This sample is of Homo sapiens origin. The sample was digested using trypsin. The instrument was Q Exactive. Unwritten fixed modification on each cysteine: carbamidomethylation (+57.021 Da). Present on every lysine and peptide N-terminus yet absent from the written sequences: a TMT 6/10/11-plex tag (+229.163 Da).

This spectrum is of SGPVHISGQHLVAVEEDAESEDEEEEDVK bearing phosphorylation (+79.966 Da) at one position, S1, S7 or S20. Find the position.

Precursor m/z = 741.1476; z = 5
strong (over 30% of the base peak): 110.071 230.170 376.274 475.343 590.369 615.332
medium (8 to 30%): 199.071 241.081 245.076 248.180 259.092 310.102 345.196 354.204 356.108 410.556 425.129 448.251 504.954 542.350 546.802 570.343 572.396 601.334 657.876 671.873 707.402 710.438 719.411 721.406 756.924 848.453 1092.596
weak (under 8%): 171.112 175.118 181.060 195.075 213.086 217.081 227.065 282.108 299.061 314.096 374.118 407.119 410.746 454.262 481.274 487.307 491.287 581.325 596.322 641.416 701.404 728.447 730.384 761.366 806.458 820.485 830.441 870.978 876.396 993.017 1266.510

b(9)^2 at 546.802, b(10)^2 at 615.332 and b(13)^2 at 756.924 will fit S20 but will not fit S7. A modification at S20 accounts for b(9)^2 at 546.802, b(4) at 570.343 and b(10)^2 at 615.332, whereas one at S1 does not. The modification resides on S20; written in full, SGPVHISGQHLVAVEEDAES[Phospho]EDEEEEDVK.

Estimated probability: 0.99
Fragment annotation:
110.07 → Imm-H
171.11 → internal-VA
217.08 → internal-ED-CO
227.07 → internal-ED-H2O
230.17 → intact tag
241.08 → internal-EE-H2O
245.08 → internal-ED
259.09 → internal-EE
345.20 → b(5)-H2O^2
354.20 → b(5)^2
356.11 → internal-EED-H2O
374.12 → internal-EED
376.27 → y(1)
410.56 → b(10)^3
410.75 → b(6)^2
448.25 → b(11)^3
454.26 → b(7)^2
475.34 → y(2)
481.27 → b(12)^3
504.95 → b(13)^3
542.35 → a(4)
546.80 → b(9)^2
570.34 → b(4)
590.37 → y(3)
615.33 → b(10)^2
671.87 → b(11)^2
701.40 → y(4)-H2O
707.40 → b(5)
719.41 → y(4)
721.41 → b(12)^2
756.92 → b(13)^2
806.46 → b(14)^2
820.49 → b(6)
830.44 → y(5)-H2O
848.45 → y(5)
870.98 → b(15)^2
993.02 → b(17)^2
1092.60 → b(9)